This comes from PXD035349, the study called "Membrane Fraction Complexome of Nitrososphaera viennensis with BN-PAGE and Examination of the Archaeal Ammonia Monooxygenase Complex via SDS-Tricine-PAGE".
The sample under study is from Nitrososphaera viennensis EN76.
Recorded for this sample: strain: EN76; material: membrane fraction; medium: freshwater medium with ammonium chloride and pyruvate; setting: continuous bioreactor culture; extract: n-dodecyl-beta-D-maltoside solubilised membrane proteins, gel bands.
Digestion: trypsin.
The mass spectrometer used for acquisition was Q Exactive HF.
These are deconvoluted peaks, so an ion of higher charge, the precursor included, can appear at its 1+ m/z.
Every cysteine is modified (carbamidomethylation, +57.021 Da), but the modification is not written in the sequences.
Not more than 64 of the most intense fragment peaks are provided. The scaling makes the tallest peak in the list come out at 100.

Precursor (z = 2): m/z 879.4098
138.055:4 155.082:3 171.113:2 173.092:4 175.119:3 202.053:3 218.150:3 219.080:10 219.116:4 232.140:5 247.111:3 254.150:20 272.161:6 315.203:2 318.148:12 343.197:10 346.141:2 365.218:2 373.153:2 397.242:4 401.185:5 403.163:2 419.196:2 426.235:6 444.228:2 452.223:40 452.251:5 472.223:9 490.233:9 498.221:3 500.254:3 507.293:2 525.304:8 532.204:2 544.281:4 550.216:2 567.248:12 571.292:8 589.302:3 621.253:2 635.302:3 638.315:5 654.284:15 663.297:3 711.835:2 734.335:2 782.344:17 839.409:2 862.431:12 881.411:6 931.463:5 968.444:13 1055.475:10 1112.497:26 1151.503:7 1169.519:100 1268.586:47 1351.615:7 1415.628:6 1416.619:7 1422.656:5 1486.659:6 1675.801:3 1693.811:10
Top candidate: ATVAM[+15.9949]VGGSSVQSN[+0.9840]GYGR, 99%
Molecular formula: C71H116N22O28S
Precursor mass error: +0.0 ppm
Explained intensity: 81%
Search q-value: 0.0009
Taxon: Nitrososphaera viennensis
Precursor neutral mass: 1756.805 Da
Order taken from the database: A1-T2, G15-Y16
Labelled peaks:
b(2)-H2O: 155.082
internal-VA: 171.113
b(2): 173.092
y(1): 175.119
internal-AM[+15.9949]: 219.080
internal-M[+15.9949]V-CO: 219.116
y(2): 232.140
internal-M[+15.9949]V: 247.111
b(3)-H2O: 254.150
b(3): 272.161
a(4): 315.203
internal-VAM[+15.9949]: 318.148
b(4): 343.197
internal-TVAM[+15.9949]: 419.196
b(5)-CH4SO: 426.235
y(4): 452.223
b(5)-H2O: 472.223
b(5): 490.233
b(6)-CH4SO: 525.304
y(5): 567.248
b(6)-H2O: 571.292
b(6): 589.302
y(6): 654.284
y(7): 782.344
y(8): 881.411
y(9): 968.444
y(10): 1055.475
y(11): 1112.497
y(12)-H2O: 1151.503
y(12): 1169.519
y(13): 1268.586
y(14): 1415.628
y(14) isotope: 1416.619
y(15)-CH4SO: 1422.656
y(15): 1486.659